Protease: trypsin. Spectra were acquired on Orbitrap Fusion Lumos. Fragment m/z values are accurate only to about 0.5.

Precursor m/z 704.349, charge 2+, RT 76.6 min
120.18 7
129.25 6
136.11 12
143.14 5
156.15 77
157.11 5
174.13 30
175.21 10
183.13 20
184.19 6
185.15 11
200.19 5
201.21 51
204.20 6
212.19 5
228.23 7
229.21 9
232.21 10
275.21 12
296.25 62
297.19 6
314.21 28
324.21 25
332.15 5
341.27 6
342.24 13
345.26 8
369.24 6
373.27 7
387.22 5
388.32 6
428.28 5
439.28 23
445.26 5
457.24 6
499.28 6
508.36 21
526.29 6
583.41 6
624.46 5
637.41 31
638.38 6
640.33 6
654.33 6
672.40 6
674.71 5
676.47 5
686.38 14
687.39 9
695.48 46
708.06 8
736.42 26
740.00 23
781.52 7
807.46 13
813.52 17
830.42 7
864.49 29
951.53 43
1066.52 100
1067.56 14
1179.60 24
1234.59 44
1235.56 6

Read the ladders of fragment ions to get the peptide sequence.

Precursor neutral mass is 1406.683 Da (m/z 704.349, charge state 2+).

From the C-terminus, the y series, with water plus one proton (19.018) as its origin:
y2 232.21: +213.19 = a gap, perhaps G + R, or N + V
y3 345.26: +113.05 = L/I
y4 508.36: +163.10 = Y
y5 637.41: +129.05 = E
y6 736.42: +99.01 = V
y7 807.46: +71.04 = A
y8 864.49: +57.03 = G
y9 951.53: +87.04 = S
y10 1066.52: +114.99 = D
y11 1179.60: +113.08 = L/I
Difference between MH+ and the last y ion: 228.09 = a gap, perhaps D + L/I, or E + V, or M + P, or N + N

From a start of one proton (1.007), the b ions read from the N-terminal end:
b(n) 229.21: +228.20 = a gap, perhaps D + L/I, or E + V, or M + P, or N + N
b(n) 342.24: +113.03 = L/I
b(n) 457.24: +115.00 = D
b(n) 672.40: +215.16 = a gap, perhaps K/Q + S, or N + T

Putting the steps together: [228.20]LDSGAVEYL[213.19]. This is not a full sequence. Mass does not tell L from I, so L stands for either.

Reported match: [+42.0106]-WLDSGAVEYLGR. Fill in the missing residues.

228.20: [+42.0106]-W, 228.090 by calculation
213.19: GR, 213.123 by calculation
Its calculated mass is 1406.683 Da, and the precursor gives 1406.683.

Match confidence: 0.85
Peak assignments: 136.11 = Imm-Y; 201.21 = a1; 229.21 = b1; 232.21 = y2; 314.21 = a2; 324.21 = b2-H2O; 342.24 = b2; 345.26 = y3; 439.28 = b3-H2O; 457.24 = b3; 508.36 = y4; 526.29 = b4-H2O; 583.41 = b5-H2O; 637.41 = y5; 638.38 = y5 isotope; 654.33 = b6-H2O; 672.40 = b6; 695.48 = parent-H2O^2; 736.42 = y6; 807.46 = y7; 864.49 = y8; 951.53 = y9; 1066.52 = y10; 1067.56 = y10 isotope; 1179.60 = y11